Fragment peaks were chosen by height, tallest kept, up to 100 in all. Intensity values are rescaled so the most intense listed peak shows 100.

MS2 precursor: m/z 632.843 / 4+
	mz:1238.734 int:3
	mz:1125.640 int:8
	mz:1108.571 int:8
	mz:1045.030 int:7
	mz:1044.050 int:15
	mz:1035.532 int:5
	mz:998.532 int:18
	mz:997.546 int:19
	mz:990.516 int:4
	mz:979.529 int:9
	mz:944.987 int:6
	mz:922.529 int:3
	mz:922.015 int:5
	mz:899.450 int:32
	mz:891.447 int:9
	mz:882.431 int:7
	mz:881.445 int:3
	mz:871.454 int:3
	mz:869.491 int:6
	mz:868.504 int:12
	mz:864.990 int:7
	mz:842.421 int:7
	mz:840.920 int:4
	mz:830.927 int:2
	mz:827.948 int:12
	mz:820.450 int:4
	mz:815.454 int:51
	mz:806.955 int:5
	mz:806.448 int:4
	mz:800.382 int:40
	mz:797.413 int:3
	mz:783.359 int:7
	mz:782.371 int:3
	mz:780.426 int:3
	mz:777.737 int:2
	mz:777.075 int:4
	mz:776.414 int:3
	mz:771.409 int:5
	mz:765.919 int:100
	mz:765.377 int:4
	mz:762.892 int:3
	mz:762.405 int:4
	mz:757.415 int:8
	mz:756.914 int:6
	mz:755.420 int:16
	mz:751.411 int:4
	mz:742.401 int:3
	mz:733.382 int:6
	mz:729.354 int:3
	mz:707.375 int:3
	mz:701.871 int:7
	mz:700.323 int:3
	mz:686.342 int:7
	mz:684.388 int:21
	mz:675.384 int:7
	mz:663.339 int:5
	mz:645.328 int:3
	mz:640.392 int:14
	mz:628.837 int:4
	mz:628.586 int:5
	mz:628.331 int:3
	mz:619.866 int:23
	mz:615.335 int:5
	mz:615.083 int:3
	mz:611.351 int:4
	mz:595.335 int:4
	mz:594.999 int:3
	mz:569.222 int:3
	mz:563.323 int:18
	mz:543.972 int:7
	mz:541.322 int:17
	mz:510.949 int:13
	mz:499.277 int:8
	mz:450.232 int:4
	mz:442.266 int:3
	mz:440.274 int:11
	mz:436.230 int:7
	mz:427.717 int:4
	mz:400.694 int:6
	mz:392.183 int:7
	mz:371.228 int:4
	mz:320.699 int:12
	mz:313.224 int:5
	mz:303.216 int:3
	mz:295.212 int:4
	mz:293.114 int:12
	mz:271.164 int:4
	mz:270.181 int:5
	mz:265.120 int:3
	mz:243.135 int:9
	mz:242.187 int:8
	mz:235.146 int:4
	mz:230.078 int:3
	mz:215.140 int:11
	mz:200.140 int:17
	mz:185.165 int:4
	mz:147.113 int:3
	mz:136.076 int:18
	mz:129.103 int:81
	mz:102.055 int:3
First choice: AKLEEDNVVYELKEIDVTHRK
Certainty: 0.99
PTMs: none
Formula: C111H182N30O37
Calculated mass: 2527.3282 Da
Share of listed intensity explained: 82%
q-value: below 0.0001
From protein: 4Fe-4S ferredoxin-type domain-containing protein (ehaR, Q6LX87)
Residues: 101-121
Precursor neutral mass: 2527.343 Da
Residues the ladder does not order: none
Peak identities:
147.113,y1
303.216,y2
440.274,y3
541.322,y4
271.164,y4^2
640.392,y5
320.699,y5^2
755.420,y6
868.504,y7
997.546,y8
499.277,y8^2
1125.640,y9
563.323,y9^2
1238.734,y10
619.866,y10^2
684.388,y11^2
765.919,y12^2
510.949,y12^3
815.454,y13^2
543.972,y13^3
864.990,y14^2
922.015,y15^2
979.529,y16^2
1044.050,y17^2
1108.571,y18^2
777.075,y19^3
615.083,y20^4
200.140,b2
313.224,b3
442.266,b4
686.342,b6
800.382,b7
400.694,b7^2
899.450,b8
450.232,b8^2
830.927,b14^2
944.987,b16^2
129.103,y1-18
611.351,y10-17^2
675.384,y11-18^2
756.914,y12-18^2
757.415,y12-17^2
806.448,y13-18^2
1035.532,y17-17^2
295.212,b3-18
782.371,b7-18
783.359,b7-17
392.183,b7-17^2
881.445,b8-18
882.431,b8-17
871.454,a8
628.331,p-18^4
628.586,p-17^4
215.140,internal-LE-28
230.078,internal-DN
242.187,internal-KL
243.135,internal-LE
265.120,internal-YE-28
293.114,internal-YE
371.228,internal-KLE
102.055,imm E
136.076,imm Y
615.335,y20^4 iso1
628.837,p-17^4 iso1
806.955,y13-18^2 iso1

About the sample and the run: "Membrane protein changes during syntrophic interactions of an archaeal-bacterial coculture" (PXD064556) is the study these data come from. Species in the dataset: Nitratidesulfovibrio vulgaris str. Hildenborough and Methanococcus maripaludis S2. Sample details: treatment: monoculture; material: whole cells; medium: CCMA medium, anaerobic, 37 °C; time: stationary phase. The peptides result from digestion with trypsin. Which instrument and fragmentation? Orbitrap Exploris 480 and HCD.